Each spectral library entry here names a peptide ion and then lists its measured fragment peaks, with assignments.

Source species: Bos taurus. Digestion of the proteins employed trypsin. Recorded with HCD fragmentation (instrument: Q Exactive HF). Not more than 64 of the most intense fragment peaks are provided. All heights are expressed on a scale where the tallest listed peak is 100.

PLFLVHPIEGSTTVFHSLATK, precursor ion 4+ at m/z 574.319
183.149=100 "a2"
110.071=52 "imm(H)"
211.144=35 "b2"
803.438=29 "y7"
120.081=27 "imm(F)"
656.371=25 "y6"
519.313=20 "y5"
770.358=18
147.113=16 "y1"
157.134=16 "int(LA-CO)"
683.314=16
261.160=14 "int(LF)"
233.165=14 "int(LF-CO)"
497.284=14 "int(FLVH)"
794.425=14 "y15^2"
552.273=13
844.357=11
902.515=11 "y8"
707.421=10 "b6"
248.161=10 "y2"
957.434=9
920.498=9
328.688=9 "y6^2"
689.363=8 "y13^2"
358.212=8 "b3"
129.102=8 "y1-H2O"
547.752=8
201.125=8 "int(TV)"
903.501=8
350.216=8 "int(LVH)"
187.144=8
471.297=7 "b4"
185.129=7 "int(LA)"
175.119=7
1003.561=7 "y9"
199.182=7
173.128=7 "int(TV-CO)"
570.367=6 "b5"
637.347=6 "b12-H2O^2"
130.086=6 "y1-NH3"
939.447=6
684.326=6
1094.496=6
785.417=6 "y7-H2O"
227.501=6
1377.710=6 "y13"
159.092=6
227.474=6
285.134=6 "int(FH)"
805.437=6
863.453=6
319.196=6 "y3"
530.290=6
583.293=5
227.176=5
451.753=5 "y8^2"
215.140=5
1248.657=5 "y12"
556.280=5
679.387=5
836.466=5
553.292=5
669.321=5
680.339=5 "y13-H2O^2"
Probability: 99%

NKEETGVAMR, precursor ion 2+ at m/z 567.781
892.410=100 "y8"
763.374=53 "y7"
129.102=51
175.118=28 "y1"
291.167=28
209.092=27
515.751=26
634.333=25 "y6"
226.119=23 "b2-NH3"
1005.469=16
650.250=15
110.071=15
559.270=13 "precursor-NH3^2"
779.297=13
147.113=12
533.286=12 "y5"
874.409=12 "y8-H2O"
157.134=12
510.762=10 "y9^2"
243.146=10 "b2"
184.107=10
187.071=8
756.431=8
197.164=8
849.419=8
159.077=8 "int(TG)"
204.134=8
268.131=8
198.125=7
372.185=7 "b3"
550.265=7
454.231=7
733.373=7
240.137=7
377.193=7 "y3"
745.371=6 "y7-H2O"
249.161=6
749.370=6
558.771=6 "precursor-H2O^2"
130.086=5
240.100=5
354.175=5 "b3-H2O"
216.137=5
258.148=5
355.160=5 "b3-NH3"
136.075=5
1007.480=5
501.239=5 "b4"
289.163=5
550.757=5
265.119=5
549.302=5
876.435=5
708.332=5
277.156=4
237.124=4
234.147=4
506.745=4
223.157=4
120.081=4
158.093=4 "y1-NH3"
195.112=4
225.135=4 "b2-H2O"
630.329=4
Probability: 99%